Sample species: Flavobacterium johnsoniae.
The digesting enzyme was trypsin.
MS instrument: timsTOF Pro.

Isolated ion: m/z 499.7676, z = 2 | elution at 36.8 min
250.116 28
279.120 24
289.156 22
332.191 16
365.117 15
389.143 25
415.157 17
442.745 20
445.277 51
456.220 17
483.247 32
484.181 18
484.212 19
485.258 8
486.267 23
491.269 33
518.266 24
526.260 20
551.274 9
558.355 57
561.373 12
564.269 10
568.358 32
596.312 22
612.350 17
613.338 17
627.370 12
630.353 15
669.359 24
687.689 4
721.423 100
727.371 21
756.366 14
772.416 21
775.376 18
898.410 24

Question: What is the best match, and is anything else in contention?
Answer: NYYIIQGK
Conf.: 99%
Alternatives: -

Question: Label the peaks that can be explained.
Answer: 721.423 is y6; 558.355 is y5; 445.277 is y4; 250.116 is a2; 442.745 is y7^2+; 332.191 is y3

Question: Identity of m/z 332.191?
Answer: The signal at m/z 332.191 is annotated y3: the last 3 residues (QGK), charge 1+.

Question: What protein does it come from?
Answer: IPT/TIG domain-containing protein (SAMN05444388_102527, A0A1M5JIB8), residues 61 to 68; the same sequence is also encoded elsewhere (other genes: 1).

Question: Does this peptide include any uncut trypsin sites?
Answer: No missed sites.